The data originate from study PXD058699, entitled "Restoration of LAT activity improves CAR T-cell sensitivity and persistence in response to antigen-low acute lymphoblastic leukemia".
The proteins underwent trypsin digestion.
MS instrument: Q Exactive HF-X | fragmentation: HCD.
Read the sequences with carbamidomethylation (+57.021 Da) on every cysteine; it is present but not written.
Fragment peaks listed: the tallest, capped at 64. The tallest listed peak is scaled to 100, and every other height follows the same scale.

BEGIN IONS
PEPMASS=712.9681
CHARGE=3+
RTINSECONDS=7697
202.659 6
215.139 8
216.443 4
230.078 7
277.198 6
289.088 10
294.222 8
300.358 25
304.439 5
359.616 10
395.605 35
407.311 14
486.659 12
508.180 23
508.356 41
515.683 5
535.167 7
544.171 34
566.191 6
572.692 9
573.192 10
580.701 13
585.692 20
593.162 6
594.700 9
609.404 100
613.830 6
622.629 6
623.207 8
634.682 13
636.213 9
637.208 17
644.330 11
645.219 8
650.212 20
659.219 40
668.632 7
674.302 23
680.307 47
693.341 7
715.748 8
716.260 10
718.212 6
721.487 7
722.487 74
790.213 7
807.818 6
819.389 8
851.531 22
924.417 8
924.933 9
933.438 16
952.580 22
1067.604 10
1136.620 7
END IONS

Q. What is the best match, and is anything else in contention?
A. MDNY[+79.9663]ADLS[+79.9663]DTELTTLLR[+6.0201] (firm, 99%)

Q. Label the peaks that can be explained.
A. 294.222 y2, 407.311 y3, 508.356 y4, 609.404 y5, 722.487 y6, 851.531 y7, 952.580 y8, 1067.604 y9, 790.213 b6, 277.198 y2-NH3, 1136.620 y10-H3PO4, 680.307 precursor-H3PO4(3+), 215.139 internal LT, 230.078 internal DN

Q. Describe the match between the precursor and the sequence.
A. Expected m/z 712.9683; deviation -0.3 ppm.

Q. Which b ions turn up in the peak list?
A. b6.

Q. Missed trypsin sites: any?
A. Zero.